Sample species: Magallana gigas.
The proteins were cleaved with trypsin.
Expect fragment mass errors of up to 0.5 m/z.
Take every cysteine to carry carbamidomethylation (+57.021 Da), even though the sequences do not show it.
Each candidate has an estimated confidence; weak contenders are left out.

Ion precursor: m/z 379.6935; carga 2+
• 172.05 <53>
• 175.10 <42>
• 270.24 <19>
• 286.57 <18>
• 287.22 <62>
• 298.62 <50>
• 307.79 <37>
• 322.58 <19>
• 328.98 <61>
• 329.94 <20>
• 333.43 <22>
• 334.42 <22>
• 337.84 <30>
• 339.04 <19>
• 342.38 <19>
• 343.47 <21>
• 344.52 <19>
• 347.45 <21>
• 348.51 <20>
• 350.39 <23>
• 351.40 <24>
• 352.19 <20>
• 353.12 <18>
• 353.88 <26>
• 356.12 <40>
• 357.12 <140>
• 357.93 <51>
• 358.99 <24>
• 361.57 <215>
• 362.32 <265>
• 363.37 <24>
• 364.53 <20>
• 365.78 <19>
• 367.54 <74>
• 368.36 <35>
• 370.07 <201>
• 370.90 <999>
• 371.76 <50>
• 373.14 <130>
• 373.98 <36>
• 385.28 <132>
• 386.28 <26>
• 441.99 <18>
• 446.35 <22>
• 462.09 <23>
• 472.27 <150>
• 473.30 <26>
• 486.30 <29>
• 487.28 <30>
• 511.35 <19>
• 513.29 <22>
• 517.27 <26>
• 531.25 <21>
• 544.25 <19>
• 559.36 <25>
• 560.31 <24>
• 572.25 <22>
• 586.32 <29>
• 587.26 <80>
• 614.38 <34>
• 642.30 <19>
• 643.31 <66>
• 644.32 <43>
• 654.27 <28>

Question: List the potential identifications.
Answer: {"NGDSPLR": 0.98}

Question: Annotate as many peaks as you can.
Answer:
mz,ion
370.90,prec-H2O++
472.27,y4
357.12,b4-NH3
385.28,y3
587.26,y5
172.05,b2
175.10,y1
356.12,b4-H2O
386.28,y3 isotope
473.30,y4 isotope